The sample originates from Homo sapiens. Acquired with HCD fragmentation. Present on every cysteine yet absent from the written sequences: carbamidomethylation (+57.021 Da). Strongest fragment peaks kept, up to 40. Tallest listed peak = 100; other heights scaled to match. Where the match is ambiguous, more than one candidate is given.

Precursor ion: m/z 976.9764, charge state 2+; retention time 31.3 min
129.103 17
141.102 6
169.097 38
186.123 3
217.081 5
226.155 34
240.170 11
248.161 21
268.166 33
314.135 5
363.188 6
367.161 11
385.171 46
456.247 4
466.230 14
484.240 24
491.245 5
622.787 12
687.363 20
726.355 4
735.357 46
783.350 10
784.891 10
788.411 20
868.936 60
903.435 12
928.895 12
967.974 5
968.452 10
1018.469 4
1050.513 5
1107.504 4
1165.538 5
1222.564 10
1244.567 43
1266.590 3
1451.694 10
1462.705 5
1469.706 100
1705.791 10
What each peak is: 129.103 y1-H2O | 141.102 internal-PA-CO | 169.097 internal-PA | 217.081 b2 | 226.155 internal-PK | 248.161 y2 | 268.166 internal-PAV | 314.135 b3 | 363.188 y3 | 367.161 b4-H2O | 385.171 b4 | 456.247 a5 | 466.230 b5-H2O | 484.240 b5 | 491.245 y4 | 622.787 y11 2+ | 687.363 y6 | 726.355 y13-H2O 2+ | 735.357 y13 2+ | 784.891 y14 2+ | 788.411 y7 | 868.936 y16 2+ | 903.435 y8 | 967.974 p-H2O 2+ | 968.452 p-NH3 2+ | 1018.469 y9 | 1050.513 b10 | 1165.538 b11 | 1244.567 y11 | 1266.590 b12 | 1451.694 y13-H2O | 1462.705 b14 | 1469.706 y13 | 1705.791 b16
Leading candidate: SEPAVPKPEDDTPVQDTK (0.99)
Theoretical neutral mass: 1951.9375 Da; Matched intensity: 93%; Protein match: CapZ-interacting protein (RCSD1, Q6JBY9); Location: 398-415; Neutral mass: 1951.938 Da; Order not fixed by the main ion series: S1-E2, P6-K7, P8-E9, P13-V14, T17-K18